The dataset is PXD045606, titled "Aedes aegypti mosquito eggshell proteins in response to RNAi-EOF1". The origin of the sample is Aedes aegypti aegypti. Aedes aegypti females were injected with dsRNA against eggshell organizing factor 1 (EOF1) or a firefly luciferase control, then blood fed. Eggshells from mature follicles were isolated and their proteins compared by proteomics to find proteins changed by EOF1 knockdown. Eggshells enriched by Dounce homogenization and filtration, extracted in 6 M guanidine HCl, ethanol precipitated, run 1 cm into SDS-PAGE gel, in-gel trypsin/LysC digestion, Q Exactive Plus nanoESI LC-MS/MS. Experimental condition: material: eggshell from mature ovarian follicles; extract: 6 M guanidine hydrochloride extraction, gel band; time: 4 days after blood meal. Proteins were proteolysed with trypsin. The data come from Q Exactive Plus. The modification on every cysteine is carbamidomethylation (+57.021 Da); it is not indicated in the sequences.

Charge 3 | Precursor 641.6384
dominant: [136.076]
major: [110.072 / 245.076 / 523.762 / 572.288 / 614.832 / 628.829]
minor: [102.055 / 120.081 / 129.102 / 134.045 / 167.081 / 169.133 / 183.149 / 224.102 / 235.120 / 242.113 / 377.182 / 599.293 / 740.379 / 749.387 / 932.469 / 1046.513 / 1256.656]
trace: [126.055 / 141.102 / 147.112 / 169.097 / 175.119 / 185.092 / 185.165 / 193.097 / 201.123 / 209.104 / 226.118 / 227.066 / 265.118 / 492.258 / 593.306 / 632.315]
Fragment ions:
136.076  immonium Y
110.072  immonium H
572.288  b10^2+
523.762  b9^2+
245.076  y2-H2O
628.829  b11^2+
120.081  immonium F
740.379  b14-H2O^2+
102.055  immonium E
134.045  y1
1256.656  b11
1046.513  b9
242.113  internal PSG
599.293  b5
932.469  b8
224.102  internal PSG-H2O
167.081  internal PS-H2O
749.387  b14^2+
235.120  internal PH
201.123  b2
185.092  internal PS
Peptide call: SLFHNPHVNPLPSGYED, secure
Chemical formula: C87H123N23O27 | Bonds covered: 8 of 16 | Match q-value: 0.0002 | Residues whose order the peaks leave open: S1-L2, F3-N5, P6-V8, P12-G14, Y15-E16